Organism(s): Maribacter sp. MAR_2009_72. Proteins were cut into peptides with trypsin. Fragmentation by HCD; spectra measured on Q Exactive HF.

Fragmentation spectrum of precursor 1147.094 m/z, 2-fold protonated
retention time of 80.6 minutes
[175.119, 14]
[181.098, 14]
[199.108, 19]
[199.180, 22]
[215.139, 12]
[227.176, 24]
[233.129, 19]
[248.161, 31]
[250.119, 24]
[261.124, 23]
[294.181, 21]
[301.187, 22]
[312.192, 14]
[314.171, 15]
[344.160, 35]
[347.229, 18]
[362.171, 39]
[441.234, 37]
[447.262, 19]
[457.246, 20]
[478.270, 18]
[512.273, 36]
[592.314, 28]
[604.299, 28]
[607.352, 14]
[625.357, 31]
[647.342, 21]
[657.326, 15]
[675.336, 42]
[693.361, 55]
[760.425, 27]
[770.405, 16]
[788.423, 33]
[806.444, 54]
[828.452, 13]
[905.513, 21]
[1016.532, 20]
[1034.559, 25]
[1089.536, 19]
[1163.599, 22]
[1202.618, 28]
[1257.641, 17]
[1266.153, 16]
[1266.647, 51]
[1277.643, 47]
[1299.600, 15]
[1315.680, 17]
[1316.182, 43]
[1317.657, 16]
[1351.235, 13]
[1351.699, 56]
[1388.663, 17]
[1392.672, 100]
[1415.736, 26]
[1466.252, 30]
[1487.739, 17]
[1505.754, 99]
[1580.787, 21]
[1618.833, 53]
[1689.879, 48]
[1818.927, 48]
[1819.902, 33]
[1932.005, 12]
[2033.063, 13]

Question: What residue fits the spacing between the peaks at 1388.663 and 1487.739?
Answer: The gap comes to 99.076. The residue that fits is valine (V), residue mass 99.068.

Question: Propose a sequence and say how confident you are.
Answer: YPTIEALLDNEEVLTNMVTK
Reliability: 90%

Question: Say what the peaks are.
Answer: {"internal PT-18": 181.098, "internal PT": 199.108, "internal LL-28": 199.180, "internal TI": 215.139, "internal LL": 227.176, "a2": 233.129, "y2": 248.161, "b2": 261.124, "internal PTI-18": 294.181, "internal PTI": 312.192, "internal IEA": 314.171, "b3-18": 344.160, "y3": 347.229, "b3": 362.171, "internal PTIE": 441.234, "b4-18": 457.246, "y4": 478.270, "internal PTIEA": 512.273, "y5": 592.314, "b5": 604.299, "internal PTIEAL": 625.357, "a6": 647.342, "b6-18": 657.326, "b6": 675.336, "y6": 693.361, "a7": 760.425, "b7-18": 770.405, "b7": 788.423, "y7": 806.444, "y8": 905.513, "b9": 1016.532, "y9": 1034.559, "y10": 1163.599, "y11": 1277.643, "b12": 1388.663, "y12": 1392.672, "b13": 1487.739, "y13": 1505.754, "y14": 1618.833, "y15": 1689.879, "y16": 1818.927, "y17": 1932.005, "y18": 2033.063}

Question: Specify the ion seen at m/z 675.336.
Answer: m/z 675.336, ion b6, the first 6 residues (YPTIEA), charge 1+.

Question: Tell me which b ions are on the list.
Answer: b2, b3, b5, b6, b7, b9, b12 and b13.